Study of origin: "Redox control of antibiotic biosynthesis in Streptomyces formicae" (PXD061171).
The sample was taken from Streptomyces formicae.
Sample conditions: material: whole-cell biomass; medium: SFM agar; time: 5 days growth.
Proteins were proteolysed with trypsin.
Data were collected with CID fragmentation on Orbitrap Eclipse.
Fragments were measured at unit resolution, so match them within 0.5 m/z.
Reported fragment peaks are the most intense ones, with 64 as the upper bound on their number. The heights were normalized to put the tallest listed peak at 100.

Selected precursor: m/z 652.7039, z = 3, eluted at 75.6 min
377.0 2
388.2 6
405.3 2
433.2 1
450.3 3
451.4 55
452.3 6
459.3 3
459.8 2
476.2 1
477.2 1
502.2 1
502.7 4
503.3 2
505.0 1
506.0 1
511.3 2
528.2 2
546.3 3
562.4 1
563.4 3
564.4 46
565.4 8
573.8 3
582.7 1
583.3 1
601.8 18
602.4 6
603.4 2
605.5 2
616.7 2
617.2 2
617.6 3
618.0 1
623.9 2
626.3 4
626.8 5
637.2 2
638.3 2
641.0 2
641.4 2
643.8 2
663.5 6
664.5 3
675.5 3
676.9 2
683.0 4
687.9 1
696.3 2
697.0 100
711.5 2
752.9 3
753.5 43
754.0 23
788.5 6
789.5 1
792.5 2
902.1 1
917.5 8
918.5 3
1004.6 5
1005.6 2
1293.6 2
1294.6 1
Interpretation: [+304.2071]-QELLESC[+57.0215]EVLK[+304.2071]
P(correct): 0.99
Formula: C73[13C]14H148N16[15N]4O27S
Precursor mass error: +0.2 ppm
Share of listed intensity explained: 71%
Cleavages seen: 8 of 10
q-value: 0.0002
From protein: N-acetyl-1-D-myo-inosityl-2-amino-2-deoxy-alpha-D-glucopyranoside deacetylase MshB (KY5_4298c, A0A291QCS7)
Ions assigned:
m/z 697.0: b_9(2+)
m/z 451.4: y_1
m/z 564.4: y_2
m/z 753.5: b_10(2+)
m/z 565.4: y_2 isotope
m/z 917.5: b_5
m/z 452.3: y_1 isotope
m/z 788.5: b_4
m/z 663.5: y_3
m/z 1004.6: b_6
m/z 502.7: b_6(2+)
m/z 675.5: b_3
m/z 573.8: b_7-H2O(2+)
m/z 450.3: b_5-H2O(2+)
m/z 459.3: b_5(2+)
m/z 664.5: y_3 isotope
m/z 918.5: b_5 isotope
m/z 792.5: y_4
m/z 511.3: y_6-H2O(2+)
m/z 641.4: y_8(2+)
m/z 1293.6: b_8
m/z 1005.6: b_6 isotope
m/z 789.5: b_4 isotope
m/z 1294.6: b_8 isotope